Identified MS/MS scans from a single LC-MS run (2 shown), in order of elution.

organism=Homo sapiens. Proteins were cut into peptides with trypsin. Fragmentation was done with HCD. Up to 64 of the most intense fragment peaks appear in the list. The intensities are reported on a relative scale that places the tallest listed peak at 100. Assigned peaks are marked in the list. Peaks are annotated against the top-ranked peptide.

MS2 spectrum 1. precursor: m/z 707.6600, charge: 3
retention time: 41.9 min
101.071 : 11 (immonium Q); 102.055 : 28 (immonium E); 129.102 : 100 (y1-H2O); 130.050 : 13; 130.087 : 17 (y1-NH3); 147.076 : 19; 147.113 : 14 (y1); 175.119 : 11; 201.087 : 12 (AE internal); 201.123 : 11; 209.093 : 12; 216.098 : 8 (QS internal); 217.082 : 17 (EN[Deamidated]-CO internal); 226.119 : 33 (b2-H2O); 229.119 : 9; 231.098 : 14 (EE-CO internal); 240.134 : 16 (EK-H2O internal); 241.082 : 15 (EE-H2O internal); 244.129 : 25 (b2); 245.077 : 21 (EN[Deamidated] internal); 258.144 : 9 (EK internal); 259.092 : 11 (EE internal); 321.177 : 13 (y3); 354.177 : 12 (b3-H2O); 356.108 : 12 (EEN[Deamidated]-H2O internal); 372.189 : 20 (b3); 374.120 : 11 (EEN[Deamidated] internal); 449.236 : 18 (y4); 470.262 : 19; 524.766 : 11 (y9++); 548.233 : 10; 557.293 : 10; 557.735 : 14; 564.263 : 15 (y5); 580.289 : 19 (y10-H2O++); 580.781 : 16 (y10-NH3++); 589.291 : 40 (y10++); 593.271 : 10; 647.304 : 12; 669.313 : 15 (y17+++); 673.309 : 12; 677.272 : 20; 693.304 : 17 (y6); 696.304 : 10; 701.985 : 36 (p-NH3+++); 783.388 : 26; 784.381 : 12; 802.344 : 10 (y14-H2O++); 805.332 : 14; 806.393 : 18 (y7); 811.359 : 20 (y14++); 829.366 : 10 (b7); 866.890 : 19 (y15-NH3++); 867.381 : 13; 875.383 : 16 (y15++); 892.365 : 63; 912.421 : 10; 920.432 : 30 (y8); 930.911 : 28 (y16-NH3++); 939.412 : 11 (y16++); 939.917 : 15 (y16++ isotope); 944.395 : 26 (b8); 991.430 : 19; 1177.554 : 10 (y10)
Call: DKQQAEEN[Deamidated]EKNLEDQSSK
Reliability: 0.99

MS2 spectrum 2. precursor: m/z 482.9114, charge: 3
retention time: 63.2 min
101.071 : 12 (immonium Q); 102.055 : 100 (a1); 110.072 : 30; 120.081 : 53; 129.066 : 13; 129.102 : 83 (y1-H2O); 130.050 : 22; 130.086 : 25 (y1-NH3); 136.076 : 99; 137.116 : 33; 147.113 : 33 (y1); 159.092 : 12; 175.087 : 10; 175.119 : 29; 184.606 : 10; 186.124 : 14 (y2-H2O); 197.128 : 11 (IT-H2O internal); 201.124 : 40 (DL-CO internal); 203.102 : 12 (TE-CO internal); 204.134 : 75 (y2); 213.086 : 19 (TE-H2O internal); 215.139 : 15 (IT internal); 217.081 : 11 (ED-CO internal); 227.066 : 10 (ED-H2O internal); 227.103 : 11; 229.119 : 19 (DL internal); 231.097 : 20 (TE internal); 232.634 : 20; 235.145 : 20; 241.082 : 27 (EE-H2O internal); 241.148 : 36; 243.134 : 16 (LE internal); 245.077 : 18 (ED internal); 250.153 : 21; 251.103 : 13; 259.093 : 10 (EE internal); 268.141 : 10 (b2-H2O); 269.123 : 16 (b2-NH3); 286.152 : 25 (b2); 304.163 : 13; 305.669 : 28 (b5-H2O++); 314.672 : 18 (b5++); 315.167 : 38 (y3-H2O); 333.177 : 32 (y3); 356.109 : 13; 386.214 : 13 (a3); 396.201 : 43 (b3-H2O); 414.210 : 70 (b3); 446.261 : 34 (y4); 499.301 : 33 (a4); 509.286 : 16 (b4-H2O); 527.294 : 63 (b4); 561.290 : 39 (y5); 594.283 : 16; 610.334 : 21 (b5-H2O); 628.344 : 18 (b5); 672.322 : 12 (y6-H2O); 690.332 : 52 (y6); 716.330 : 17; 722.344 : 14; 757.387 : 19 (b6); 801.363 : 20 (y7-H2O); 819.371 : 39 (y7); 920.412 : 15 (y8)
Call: ERQITEEDLEGK
Reliability: 0.99